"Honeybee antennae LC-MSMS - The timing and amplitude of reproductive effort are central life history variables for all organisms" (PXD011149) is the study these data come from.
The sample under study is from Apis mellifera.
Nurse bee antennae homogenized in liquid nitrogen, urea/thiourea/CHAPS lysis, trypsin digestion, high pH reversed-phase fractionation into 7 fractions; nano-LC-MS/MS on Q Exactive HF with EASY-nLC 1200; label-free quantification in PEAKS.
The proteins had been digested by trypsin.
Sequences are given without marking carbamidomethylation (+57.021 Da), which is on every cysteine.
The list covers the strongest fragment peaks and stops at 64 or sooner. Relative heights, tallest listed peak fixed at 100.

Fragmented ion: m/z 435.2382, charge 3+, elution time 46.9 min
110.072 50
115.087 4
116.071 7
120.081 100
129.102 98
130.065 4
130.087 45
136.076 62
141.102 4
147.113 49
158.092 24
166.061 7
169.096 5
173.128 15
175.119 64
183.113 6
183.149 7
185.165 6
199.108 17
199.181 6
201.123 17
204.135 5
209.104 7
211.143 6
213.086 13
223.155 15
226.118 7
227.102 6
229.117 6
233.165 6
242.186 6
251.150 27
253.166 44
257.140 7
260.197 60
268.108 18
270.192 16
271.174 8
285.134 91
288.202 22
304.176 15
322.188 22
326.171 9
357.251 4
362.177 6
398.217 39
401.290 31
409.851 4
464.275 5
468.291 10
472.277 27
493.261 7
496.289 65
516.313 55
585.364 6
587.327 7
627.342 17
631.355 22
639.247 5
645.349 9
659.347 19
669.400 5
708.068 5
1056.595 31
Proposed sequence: LRPEYEDILR, 99%
Calculated monoisotopic mass: 1302.6932 Da | Error: -0.3 ppm | From protein: Flocculation protein FLO11 isoform X1 (LOC726457, A0A7M7LQR5) | Residues: 134-143 | Order not fixed by the main ion series: L1-R2, P3-E4
Explained peaks:
110.072 50 ?
115.087 4 ?
116.071 7 ?
120.081 100 ?
129.102 98 ?
130.065 4 ?
130.087 45 ?
136.076 62 imm. Y
141.102 4 ?
147.113 49 ?
158.092 24 y1-NH3
166.061 7 ?
169.096 5 ?
173.128 15 ?
175.119 64 y1
183.113 6 ?
183.149 7 ?
185.165 6 ?
199.108 17 ?
199.181 6 ?
201.123 17 ?
204.135 5 ?
209.104 7 ?
211.143 6 ?
213.086 13 ?
223.155 15 ?
226.118 7 ?
227.102 6 ?
229.117 6 ?
233.165 6 ?
242.186 6 ?
251.150 27 ?
253.166 44 b2-NH3
257.140 7 ?
260.197 60 ?
268.108 18 ?
270.192 16 b2
271.174 8 y2-NH3
285.134 91 ?
288.202 22 y2
304.176 15 ?
322.188 22 ?
326.171 9 ?
357.251 4 ?
362.177 6 ?
398.217 39 ?
401.290 31 y3
409.851 4 ?
464.275 5 ?
468.291 10 a4
472.277 27 ?
493.261 7 ?
496.289 65 b4
516.313 55 y4
585.364 6 ?
587.327 7 ?
627.342 17 y5-H2O
631.355 22 a5
639.247 5 ?
645.349 9 y5
659.347 19 b5
669.400 5 ?
708.068 5 ?
1056.595 31 ?